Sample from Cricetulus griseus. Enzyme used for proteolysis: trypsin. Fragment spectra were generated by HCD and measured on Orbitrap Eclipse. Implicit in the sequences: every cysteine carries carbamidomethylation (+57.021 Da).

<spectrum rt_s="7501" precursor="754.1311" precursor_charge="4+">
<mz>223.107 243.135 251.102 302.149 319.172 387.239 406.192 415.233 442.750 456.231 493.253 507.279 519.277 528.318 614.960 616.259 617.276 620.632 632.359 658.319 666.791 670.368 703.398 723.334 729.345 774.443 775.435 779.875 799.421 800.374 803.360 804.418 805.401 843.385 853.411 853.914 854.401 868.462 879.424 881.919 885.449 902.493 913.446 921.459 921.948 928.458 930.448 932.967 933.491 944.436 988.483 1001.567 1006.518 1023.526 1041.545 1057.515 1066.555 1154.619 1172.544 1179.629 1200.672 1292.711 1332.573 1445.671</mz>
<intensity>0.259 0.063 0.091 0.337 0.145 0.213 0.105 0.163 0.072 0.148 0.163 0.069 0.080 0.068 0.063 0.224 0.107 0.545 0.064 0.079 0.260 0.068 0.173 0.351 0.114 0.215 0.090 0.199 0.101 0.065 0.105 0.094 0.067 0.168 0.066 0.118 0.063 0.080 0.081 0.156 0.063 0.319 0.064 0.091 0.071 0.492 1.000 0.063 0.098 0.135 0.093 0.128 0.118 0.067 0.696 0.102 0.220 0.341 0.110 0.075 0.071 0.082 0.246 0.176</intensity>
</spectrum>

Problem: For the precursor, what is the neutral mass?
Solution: (m/z − 1.00728) × 4 = 3012.495 Da.

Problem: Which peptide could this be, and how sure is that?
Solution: {"LKGIEEEEILPGFILCDLTNLCHSGR": 0.99}

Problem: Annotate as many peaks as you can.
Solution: [(319.172, "y3"), (456.231, "y4"), (616.259, "y5"), (729.345, "y6"), (843.385, "y7"), (944.436, "y8"), (1057.515, "y9"), (1172.544, "y10"), (1332.573, "y11"), (666.791, "y11²⁺"), (1445.671, "y12"), (723.334, "y12²⁺"), (779.875, "y13²⁺"), (853.411, "y14²⁺"), (881.919, "y15²⁺"), (930.448, "y16²⁺"), (620.632, "y16³⁺"), (658.319, "y17³⁺"), (670.368, "b6"), (799.421, "b7"), (928.458, "b8"), (1041.545, "b9"), (1154.619, "b10"), (302.149, "y3-NH3"), (1023.526, "b9-H2O"), (243.135, "internal IE"), (415.233, "internal LPGF"), (528.318, "internal PGFIL"), (853.914, "y14²⁺ iso1")]
Probable second peptide in the scan: SINPDEAVAYGAAVQAAILSGDK, charge 3, m/z 754.05; its peaks: y4 406.192, y5 519.277, y6 632.359, y7 703.398, y9 902.493